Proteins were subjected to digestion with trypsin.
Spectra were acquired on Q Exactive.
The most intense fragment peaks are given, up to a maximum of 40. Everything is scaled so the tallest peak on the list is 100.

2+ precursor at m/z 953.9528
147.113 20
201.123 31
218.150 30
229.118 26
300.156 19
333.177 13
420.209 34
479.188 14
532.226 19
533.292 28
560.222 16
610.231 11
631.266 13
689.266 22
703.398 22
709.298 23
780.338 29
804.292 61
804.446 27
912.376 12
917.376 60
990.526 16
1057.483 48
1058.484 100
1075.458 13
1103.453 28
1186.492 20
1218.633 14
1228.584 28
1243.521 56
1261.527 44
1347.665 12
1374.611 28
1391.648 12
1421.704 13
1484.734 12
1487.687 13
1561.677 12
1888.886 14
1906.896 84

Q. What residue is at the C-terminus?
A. K, that is, lysine.

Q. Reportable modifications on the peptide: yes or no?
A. Yes, report cyclisation to pyroglutamate on the N-terminus.

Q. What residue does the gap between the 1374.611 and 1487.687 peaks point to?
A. The spacing comes out at 113.076. That corresponds to leucine or isoleucine (L/I), residue mass 113.084.

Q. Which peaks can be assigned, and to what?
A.
147.113: y1
201.123: y2-NH3
218.150: y2
229.118: int(DL)
333.177: y3
420.209: y4
532.226: a5
533.292: y5
560.222: b5
631.266: b11++
689.266: b6
703.398: y7
804.292: b7
804.446: y8
917.376: b8
990.526: y9
1075.458: a9
1103.453: b9
1186.492: b10-H2O
1218.633: y11
1243.521: b11-H2O
1261.527: b11
1374.611: b12
1484.734: y13
1487.687: b13
1906.896: precursor

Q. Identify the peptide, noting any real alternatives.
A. [-17.0265]-QHSSHEDLWTGIISDAK, very strong

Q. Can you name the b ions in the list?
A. b5, b6, b7, b8, b9, b11, b12 and b13.